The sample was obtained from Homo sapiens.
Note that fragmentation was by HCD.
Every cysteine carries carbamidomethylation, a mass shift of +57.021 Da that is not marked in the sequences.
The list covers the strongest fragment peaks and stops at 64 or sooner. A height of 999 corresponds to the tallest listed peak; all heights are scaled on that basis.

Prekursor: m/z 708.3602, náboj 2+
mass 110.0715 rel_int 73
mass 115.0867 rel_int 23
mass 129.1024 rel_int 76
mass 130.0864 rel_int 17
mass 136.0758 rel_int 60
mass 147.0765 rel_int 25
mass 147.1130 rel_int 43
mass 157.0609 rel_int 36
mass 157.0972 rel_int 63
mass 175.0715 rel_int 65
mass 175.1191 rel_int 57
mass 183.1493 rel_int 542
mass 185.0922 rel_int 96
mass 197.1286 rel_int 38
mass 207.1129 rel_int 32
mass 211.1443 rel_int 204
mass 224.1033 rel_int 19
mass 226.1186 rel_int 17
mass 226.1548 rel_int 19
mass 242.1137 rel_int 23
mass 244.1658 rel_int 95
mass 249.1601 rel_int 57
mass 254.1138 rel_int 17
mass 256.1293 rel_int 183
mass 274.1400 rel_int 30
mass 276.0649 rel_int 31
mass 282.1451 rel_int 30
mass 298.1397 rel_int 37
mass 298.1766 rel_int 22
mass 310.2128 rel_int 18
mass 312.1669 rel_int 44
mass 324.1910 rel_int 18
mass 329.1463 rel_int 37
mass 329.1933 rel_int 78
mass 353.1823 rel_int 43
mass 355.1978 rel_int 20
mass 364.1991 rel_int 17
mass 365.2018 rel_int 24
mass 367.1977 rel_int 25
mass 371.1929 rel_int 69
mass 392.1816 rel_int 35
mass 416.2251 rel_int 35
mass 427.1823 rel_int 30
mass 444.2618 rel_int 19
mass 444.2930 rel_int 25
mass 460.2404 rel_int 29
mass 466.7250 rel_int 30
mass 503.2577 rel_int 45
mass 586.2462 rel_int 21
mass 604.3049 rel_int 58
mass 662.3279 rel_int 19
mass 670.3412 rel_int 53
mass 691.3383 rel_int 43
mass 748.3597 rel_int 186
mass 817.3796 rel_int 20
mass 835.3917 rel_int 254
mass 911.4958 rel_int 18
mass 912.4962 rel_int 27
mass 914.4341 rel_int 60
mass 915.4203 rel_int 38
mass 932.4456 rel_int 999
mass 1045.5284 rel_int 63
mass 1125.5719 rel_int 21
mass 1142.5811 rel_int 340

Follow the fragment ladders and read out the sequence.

The precursor m/z of 708.3602 at charge 2+ translates to a neutral mass of 1414.706 Da.

y series, reading in from the C-terminus, initial value water plus a proton (19.018):
y1 175.1191: +156.1013 = R
y3 329.1933: +154.0742 = maybe G + P; order not shown
y4 416.2251: +87.0318 = S
y5 503.2577: +87.0326 = S
y6 604.3049: +101.0472 = T
y7 691.3383: +87.0334 = S
y8 748.3597: +57.0214 = G
y9 835.3917: +87.0320 = S
y10 932.4456: +97.0539 = P
y11 1045.5284: +113.0828 = L/I
y12 1142.5811: +97.0527 = P
Last y -> MH+ (whole peptide): 273.13 = maybe C(+57.02) + L/I; order not shown

From the N-terminus, the b series, with one proton (1.007) as its origin:
b2 175.0715: +174.0642 = tentatively S + S
b3 274.1400: +99.0685 = V
b4 371.1929: +97.0529 = P

These singly charged ions give only part of the sequence: {174.0642}VPLPSGSTSS{154.0742}R. L = Leu or Ile.

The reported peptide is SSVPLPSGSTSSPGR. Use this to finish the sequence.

SS weighs 174.064, for the gap of 174.0642.
PG weighs 154.074, for the gap of 154.0742.
Peptide mass: 1414.705 Da (calculated).

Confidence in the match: 99%
Peak assignments: a2+ = 147.0765, b2-H2O+ = 157.0609, int(PS-CO) = 157.0972, b2+ = 175.0715, y1+ = 175.1191, int(PL-CO) = 183.1493, int(PS) = 185.0922, int(VP) = 197.1286, int(PL) = 211.1443, int(PSG-H2O) = 224.1033, int(PSG) = 242.1137, b3-H2O+ = 256.1293, b3+ = 274.1400, int(LPS) = 298.1766, int(VPL) = 310.2128, y3-NH3+ = 312.1669, int(PSGS) = 329.1463, y3+ = 329.1933, b4-H2O+ = 353.1823, int(LPSG) = 355.1978, b4+ = 371.1929, y4+ = 416.2251, y10++ = 466.7250, y5+ = 503.2577, y6+ = 604.3049, y7+ = 691.3383, y8+ = 748.3597, y9-H2O+ = 817.3796, y9+ = 835.3917, y10-H2O+ = 914.4341, y10-NH3+ = 915.4203, y10+ = 932.4456, y11+ = 1045.5284, y12+ = 1142.5811